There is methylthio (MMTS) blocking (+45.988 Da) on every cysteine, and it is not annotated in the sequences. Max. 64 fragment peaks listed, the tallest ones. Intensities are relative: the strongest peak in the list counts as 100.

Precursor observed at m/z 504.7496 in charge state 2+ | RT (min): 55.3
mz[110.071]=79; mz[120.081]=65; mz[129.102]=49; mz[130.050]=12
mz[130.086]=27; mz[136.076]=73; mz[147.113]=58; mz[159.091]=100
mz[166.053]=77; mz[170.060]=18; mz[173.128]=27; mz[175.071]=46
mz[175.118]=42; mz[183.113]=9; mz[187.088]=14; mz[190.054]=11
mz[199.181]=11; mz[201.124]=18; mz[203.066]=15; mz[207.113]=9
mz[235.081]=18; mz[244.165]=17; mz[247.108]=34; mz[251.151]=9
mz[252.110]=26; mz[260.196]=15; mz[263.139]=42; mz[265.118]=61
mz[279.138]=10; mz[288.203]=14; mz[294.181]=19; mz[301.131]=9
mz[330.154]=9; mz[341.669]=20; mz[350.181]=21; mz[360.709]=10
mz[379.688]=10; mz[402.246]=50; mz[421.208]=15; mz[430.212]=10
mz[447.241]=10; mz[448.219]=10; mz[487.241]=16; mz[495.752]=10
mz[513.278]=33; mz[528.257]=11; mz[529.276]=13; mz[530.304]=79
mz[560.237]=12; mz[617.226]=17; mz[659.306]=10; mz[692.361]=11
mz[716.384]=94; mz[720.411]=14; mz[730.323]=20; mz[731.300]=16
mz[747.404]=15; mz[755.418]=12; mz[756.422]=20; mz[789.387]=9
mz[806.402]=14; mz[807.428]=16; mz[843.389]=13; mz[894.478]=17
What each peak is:
- y1 +R, 175.118
- y2 +L, 288.203
- y3 +N, 402.246
- y4 +Q, 530.304
- y5 +W, 716.384
- y4-NH3, 513.278
- y5-NH3 2+, 350.181
- a2, 265.118
- immonium Y, 136.076
- immonium W, 159.091
Assignment: EYWQNLR
P(correct): 99%
Mods: none
Calculated monoisotopic mass: 1007.4825 Da
Precursor error: +2.1 ppm
Bond coverage: 5 of 6
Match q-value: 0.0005
Measured neutral mass: 1007.485 Da
Order not shown by the fragments: E1-Y2

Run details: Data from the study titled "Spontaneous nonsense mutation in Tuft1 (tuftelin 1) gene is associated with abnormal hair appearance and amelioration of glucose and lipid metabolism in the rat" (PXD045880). In terms of species, the sample is from Rattus norvegicus. Conditions of this sample: strain: BXH6 recombinant inbred; material: liver; genotype: wild type. Protease: trypsin. The peptide ions were fragmented by HCD; the mass spectrometer was Orbitrap Exploris 480.